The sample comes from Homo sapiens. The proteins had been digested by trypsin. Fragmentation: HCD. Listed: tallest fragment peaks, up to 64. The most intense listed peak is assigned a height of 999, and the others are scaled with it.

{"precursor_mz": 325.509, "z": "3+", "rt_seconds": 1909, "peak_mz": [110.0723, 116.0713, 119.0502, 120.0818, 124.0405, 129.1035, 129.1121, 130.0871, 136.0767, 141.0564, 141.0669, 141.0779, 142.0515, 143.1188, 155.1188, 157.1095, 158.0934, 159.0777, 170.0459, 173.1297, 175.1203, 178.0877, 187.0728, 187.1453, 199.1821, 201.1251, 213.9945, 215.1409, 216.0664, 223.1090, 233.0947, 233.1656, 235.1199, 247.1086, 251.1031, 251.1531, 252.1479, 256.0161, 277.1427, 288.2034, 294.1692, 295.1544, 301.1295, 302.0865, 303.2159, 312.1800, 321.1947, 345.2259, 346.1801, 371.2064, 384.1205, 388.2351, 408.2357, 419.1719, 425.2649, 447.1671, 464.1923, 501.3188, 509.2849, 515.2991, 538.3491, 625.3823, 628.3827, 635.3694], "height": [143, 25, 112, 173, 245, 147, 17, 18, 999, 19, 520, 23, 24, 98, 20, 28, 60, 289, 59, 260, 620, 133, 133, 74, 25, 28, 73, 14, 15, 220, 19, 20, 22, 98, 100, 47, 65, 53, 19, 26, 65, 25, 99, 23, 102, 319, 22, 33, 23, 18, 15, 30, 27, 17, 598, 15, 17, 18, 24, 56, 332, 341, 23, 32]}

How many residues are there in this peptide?
The peptide is 8 residues long.

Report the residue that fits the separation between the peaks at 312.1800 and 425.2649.
The residue mass of leucine or isoleucine (L/I) is 113.0841, which matches the gap of 113.0849.

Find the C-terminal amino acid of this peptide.
It is arginine (R).

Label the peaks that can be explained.
| m/z | ion |
|---|---|
| 136.08 | imm Y |
| 175.12 | y1 |
| 425.26 | y3 |
| 625.38 | y5 |
| 538.35 | y4 |
| 312.18 | y2 |
| 159.08 | a2 |
| 173.13 | internal SI-28 |
| 223.11 | internal YS-28 |
| 110.07 | imm H |
| 187.07 | b2 |
| 251.10 | internal YS |
| 294.17 | y2-18 |
| 158.09 | y1-17 |
| 251.15 | internal LH |
| 201.13 | internal SI |
| 157.11 | y1-18 |
| 408.24 | y3-17 |
| 295.15 | y2-17 |
| 233.09 | internal YS-18 |

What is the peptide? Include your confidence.
GEYSILHR
ID confidence: 99%

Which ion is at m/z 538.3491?
m/z 538.3491, ion y4, the last 4 residues (ILHR), charge 1+.